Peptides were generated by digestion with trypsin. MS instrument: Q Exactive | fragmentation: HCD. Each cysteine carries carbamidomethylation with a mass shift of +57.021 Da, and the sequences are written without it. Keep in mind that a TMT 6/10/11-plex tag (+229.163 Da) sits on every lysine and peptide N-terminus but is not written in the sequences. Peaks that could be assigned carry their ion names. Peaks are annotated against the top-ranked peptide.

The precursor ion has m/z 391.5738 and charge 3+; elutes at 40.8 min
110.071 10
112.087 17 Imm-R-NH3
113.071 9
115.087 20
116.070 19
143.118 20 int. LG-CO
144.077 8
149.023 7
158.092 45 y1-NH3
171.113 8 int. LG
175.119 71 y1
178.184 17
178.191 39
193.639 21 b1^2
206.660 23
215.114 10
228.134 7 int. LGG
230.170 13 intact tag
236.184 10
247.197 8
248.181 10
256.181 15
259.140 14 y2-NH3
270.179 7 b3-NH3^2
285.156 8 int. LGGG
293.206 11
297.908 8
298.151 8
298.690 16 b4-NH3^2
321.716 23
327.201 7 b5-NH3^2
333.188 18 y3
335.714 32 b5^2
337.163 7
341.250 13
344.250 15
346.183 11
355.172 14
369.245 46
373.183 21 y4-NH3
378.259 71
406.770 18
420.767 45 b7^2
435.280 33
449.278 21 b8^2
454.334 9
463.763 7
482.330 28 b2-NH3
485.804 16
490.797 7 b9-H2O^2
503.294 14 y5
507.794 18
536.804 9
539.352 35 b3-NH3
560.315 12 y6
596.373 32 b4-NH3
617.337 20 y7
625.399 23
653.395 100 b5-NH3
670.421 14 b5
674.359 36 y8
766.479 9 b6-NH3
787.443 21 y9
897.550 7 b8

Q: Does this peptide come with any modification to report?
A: Nope.

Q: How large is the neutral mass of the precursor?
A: Neutral mass = 3 × (m/z − 1.00728) = 1171.700 Da.

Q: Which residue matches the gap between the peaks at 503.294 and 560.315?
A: The separation is 57.021, consistent with glycine (G) at residue mass 57.021.

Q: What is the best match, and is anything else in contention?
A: RLGGGLGGTR
Posterior probability: 99%

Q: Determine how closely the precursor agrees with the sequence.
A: m/z (calc) = 391.5736; error = +0.6 ppm.